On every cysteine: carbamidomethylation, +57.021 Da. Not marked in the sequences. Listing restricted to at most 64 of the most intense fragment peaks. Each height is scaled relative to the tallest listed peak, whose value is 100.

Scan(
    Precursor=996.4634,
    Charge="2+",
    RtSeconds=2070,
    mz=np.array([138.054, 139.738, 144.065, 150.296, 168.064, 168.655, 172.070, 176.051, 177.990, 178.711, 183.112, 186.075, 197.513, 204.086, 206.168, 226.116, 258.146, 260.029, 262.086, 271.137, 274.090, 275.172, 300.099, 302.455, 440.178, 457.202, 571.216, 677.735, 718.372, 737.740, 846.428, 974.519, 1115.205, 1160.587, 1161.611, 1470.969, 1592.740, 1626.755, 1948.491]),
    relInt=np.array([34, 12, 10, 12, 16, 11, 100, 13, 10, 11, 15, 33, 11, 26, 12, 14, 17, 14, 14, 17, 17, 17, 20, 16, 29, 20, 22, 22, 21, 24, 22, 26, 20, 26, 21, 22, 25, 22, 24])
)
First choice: [Carbamyl]-QVEGMEDWKQDSQLQK
Confidence: highly likely
Theoretical neutral mass: 1990.9055 Da
Precursor error: +3.4 ppm
Share of listed intensity explained: 42%
Bonds covered: 9 of 15
Neutral mass: 1990.912 Da
Order taken from the database: M5-D7, D11-L14, Q15-K16
Peak labels: [(172.07, "b(1)"), (258.15, "y(2)-NH3"), (271.14, "b(2)"), (275.17, "y(2)"), (440.18, "b(4)-NH3"), (457.20, "b(4)"), (571.22, "b(5)-NH3"), (718.37, "y(6)"), (846.43, "y(7)"), (974.52, "y(8)"), (1160.59, "y(9)"), (1592.74, "y(13)")]

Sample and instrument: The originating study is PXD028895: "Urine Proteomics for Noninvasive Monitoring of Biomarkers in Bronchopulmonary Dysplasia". The sample analysed here came from Homo sapiens. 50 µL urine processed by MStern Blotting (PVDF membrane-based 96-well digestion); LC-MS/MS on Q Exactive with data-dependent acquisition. The sample: material: urine; time: within 72 hours of birth; extract: MStern Blotting tryptic digest. Protein digestion was performed with trypsin. Setup: Q Exactive, HCD.